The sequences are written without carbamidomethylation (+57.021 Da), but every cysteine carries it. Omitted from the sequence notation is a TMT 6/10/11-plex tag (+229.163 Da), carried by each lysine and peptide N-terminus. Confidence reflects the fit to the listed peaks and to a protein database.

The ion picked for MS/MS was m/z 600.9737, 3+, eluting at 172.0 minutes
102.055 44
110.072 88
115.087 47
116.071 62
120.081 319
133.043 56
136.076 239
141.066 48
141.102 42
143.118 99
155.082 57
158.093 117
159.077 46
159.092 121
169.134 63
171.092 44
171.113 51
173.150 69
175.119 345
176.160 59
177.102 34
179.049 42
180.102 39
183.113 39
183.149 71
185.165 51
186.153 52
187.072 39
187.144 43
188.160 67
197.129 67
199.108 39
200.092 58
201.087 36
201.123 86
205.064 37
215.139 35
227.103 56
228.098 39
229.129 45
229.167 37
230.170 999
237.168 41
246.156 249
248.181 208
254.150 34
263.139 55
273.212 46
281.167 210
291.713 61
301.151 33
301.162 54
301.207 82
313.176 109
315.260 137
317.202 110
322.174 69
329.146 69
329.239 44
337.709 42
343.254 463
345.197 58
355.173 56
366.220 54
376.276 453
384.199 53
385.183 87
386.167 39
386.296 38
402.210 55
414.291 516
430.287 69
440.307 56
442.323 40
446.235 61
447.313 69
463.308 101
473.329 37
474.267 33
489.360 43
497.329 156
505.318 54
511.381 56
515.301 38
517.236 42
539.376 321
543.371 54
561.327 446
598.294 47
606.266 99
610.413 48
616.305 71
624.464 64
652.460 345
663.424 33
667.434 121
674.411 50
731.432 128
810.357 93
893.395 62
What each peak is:
175.119  y1 +R
246.156  y2 +A
446.235  y4 +AE
606.266  y5 +C
810.357  y7 +GF
343.254  b1 +L
414.291  b2 +A
561.327  b3 +M(+15.99)
674.411  b4 +I
731.432  b5 +G
158.093  y1-NH3
229.129  y2-NH3
893.395  y8-CH4SO
497.329  b3-CH4SO
610.413  b4-CH4SO
667.434  b5-CH4SO
315.260  a1
386.296  a2
102.055  E immonium
120.081  F immonium
133.043  C(cam) immonium
230.170  tag ion
Best candidate: LAM(+15.99)IGIM(+15.99)GFCAEAR
Confidence in the match: near certain
Not ruled out: none
Chemical formula: C74[13C]4H130N19[15N]O22S3
Monoisotopic mass: 1799.8935 Da
Mass error: +3.2 ppm
Intensity explained: 44%
Protein match: Light harvesting protein (Lhcf17, R1FP66)
Observed mass: 1799.899 Da
Stretches of unproven order: I6-M7, G8-F9, A11-E12

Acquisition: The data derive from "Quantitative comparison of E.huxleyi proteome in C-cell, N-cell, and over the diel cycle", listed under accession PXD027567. The sample derives from Emiliania huxleyi. Cleavage enzyme: trypsin. Run on Q Exactive HF, fragmented with HCD.